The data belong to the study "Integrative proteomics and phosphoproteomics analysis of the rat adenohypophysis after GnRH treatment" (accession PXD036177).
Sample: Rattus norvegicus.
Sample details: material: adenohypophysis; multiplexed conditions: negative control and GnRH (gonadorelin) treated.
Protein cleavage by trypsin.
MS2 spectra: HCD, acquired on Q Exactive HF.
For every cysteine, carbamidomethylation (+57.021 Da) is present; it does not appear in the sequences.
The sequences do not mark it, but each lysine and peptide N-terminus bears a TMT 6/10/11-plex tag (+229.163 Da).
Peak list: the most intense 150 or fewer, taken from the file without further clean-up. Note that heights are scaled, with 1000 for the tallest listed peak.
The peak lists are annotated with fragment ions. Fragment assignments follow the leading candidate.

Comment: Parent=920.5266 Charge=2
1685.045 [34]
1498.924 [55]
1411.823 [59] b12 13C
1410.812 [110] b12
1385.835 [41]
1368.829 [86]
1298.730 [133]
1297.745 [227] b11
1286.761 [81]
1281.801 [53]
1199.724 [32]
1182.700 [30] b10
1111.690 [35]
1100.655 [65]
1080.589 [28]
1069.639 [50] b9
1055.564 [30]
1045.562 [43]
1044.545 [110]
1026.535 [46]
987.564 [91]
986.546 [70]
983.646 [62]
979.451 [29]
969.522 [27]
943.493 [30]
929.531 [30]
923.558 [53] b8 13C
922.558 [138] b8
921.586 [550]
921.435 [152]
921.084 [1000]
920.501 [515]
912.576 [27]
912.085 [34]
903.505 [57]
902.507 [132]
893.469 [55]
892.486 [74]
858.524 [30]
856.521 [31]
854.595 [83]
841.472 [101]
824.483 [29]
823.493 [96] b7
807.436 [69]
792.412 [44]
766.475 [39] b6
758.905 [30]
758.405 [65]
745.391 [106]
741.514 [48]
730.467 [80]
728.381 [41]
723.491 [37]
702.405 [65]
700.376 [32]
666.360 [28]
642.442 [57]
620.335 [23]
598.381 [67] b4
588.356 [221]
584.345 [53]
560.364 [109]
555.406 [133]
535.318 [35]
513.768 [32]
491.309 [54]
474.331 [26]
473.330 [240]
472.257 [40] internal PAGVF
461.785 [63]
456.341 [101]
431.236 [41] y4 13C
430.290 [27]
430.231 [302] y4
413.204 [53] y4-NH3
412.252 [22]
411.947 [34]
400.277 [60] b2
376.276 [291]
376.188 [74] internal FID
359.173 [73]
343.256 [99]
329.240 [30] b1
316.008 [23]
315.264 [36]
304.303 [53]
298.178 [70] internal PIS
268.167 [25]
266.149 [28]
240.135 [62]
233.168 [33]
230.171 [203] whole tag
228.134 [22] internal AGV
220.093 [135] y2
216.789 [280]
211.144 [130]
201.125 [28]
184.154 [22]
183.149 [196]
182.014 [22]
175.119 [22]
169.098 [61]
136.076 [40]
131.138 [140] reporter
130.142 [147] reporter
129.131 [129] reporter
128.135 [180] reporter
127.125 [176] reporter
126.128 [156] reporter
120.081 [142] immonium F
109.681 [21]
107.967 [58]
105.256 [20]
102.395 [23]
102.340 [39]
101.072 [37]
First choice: VAPTPAGVFIDIPISN
Conf.: 0.99
Could also be: nothing close
Chemical formula: C83[13C]4H139N18[15N]O24
Monoisotopic mass: 1839.0345 Da
Precursor error: +2.3 ppm
Intensity explained: 28%
Bond coverage: 11 of 15
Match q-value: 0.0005
From protein: Dihydrolipoyllysine-residue acetyltransferase component of pyruvate dehydrogenase complex, mitochondrial (Dlat, P08461)
Position in protein: 397-412
Organism: Rattus norvegicus
Precursor neutral mass: 1839.039 Da
Specificity: one end was not made by the enzyme
Order not fixed by the main ion series: P3-T4, P5-A6, P13-I14, S15-N16